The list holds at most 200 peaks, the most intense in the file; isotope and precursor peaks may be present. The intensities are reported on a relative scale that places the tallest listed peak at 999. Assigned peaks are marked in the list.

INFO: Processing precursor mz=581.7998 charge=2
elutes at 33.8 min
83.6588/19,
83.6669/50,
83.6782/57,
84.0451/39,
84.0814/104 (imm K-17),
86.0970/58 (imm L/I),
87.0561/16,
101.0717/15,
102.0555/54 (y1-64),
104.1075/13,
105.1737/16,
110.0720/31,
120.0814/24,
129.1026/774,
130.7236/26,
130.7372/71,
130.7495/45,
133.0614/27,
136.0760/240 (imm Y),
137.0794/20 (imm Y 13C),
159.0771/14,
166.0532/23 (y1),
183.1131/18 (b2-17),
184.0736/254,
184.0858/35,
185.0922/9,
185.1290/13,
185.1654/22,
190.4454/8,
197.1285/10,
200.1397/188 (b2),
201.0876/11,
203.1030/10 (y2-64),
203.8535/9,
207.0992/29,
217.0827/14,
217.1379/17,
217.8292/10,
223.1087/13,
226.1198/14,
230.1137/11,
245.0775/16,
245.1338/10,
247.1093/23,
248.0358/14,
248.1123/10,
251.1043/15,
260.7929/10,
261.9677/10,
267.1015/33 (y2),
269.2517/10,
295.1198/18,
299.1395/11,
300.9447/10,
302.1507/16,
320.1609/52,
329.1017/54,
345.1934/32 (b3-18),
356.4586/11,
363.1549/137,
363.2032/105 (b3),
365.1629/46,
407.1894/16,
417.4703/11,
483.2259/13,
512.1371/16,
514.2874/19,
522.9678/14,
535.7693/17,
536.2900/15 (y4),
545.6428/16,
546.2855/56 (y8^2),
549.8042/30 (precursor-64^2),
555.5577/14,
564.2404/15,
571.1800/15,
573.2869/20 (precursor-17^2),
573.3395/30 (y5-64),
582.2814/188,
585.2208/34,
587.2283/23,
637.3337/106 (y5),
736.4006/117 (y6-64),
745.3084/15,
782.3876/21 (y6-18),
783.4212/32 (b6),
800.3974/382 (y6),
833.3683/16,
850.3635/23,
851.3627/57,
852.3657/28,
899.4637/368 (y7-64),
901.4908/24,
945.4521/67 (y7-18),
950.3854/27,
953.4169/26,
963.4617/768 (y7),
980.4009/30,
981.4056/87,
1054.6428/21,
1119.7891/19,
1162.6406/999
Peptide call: AKYYTRITM(ox) - secure
PTMs: oxidation on M9
Formula: C52H83N13O15S
Precursor mass error: -0.2 ppm
Matched intensity: 42%
Bond coverage: 8 of 8
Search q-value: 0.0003
From protein: 26S proteasome non-ATPase regulatory subunit 12 (PSMD12, O00232)
Taxon: Homo sapiens
Order not fixed by the main ion series: none

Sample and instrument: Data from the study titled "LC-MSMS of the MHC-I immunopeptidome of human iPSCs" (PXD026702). Material from Homo sapiens was analysed. The study profiles MHC class I-presented peptides of human induced pluripotent stem cells to find pluripotency-associated peptides that could serve as shared tumor-specific antigens. Three iPSC lines were analysed either untreated or after interferon gamma treatment to raise MHC-I levels, each in two technical injections. Protease treatment was omitted before the peptides were measured. The mass spectrometer was Q Exactive HF.